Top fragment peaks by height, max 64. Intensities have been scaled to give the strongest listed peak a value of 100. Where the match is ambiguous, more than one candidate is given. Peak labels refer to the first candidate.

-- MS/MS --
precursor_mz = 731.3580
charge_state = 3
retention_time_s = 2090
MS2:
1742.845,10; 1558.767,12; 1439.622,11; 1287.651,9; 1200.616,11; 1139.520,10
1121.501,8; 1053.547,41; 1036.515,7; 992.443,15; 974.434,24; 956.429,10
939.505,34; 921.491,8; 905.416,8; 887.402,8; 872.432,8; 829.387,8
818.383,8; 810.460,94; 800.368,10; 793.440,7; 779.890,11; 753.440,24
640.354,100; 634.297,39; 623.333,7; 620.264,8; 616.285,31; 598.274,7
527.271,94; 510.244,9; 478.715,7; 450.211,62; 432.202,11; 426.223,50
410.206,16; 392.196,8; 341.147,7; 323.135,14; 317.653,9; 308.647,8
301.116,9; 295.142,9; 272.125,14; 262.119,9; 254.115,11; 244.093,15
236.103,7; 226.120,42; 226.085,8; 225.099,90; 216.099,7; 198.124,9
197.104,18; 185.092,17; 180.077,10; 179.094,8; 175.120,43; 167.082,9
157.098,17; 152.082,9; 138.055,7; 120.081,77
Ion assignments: 120.081 = immonium F, 157.098 = internal-SP-CO, 167.082 = internal-SP-H2O, 175.120 = y1, 185.092 = internal-SP, 197.104 = a2, 198.124 = internal-PQ-CO, 216.099 = internal-TGG, 225.099 = b2, 226.085 = internal-NE-H2O, 226.120 = internal-PQ, 244.093 = internal-NE, 254.115 = internal-SPS-H2O, 262.119 = internal-FN, 272.125 = internal-SPS, 301.116 = internal-NEG, 308.647 = b6-H2O^2+, 317.653 = b6^2+, 410.206 = internal-SPQP, 426.223 = y4, 432.202 = b4-H2O, 450.211 = b4, 510.244 = y5-NH3, 527.271 = y5, 616.285 = b6-H2O, 623.333 = y6-NH3, 634.297 = b6, 640.354 = y6, 753.440 = y7, 779.890 = y15^2+, 793.440 = y8-NH3, 800.368 = b8-H2O, 810.460 = y8, 818.383 = b8, 887.402 = b9-H2O, 905.416 = b9, 921.491 = y9-H2O, 939.505 = y9, 974.434 = b10-H2O, 992.443 = b10, 1036.515 = y10-NH3, 1053.547 = y10, 1121.501 = b11-H2O, 1139.520 = b11, 1200.616 = y11, 1287.651 = y12, 1439.622 = b14, 1558.767 = y15, 1742.845 = y17
Assignment: HSPQPSPSSSFNEGLLTGGHR
Estimated confidence: 99%
Other possibilities: n/a
Elemental formula: C93H142N30O32
Share of listed intensity explained: 91%
Backbone bonds with an ion: 14 of 20
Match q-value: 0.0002
Source protein: Angiomotin-like protein 2 (AMOTL2, Q9Y2J4)
Protein's organism: Homo sapiens
Precursor neutral mass: 2191.052 Da

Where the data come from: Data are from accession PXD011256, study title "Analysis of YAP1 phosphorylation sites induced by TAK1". Sample species: Homo sapiens. Sample conditions: strain: HEK293T; material: cells; genotype: Flag-YAP with HA-TAK1 kinase-dead overexpression; extract: anti-Flag immunoprecipitate (YAP). Proteins were proteolysed with trypsin. Spectra were acquired by HCD fragmentation; the instrument was LTQ Orbitrap Elite.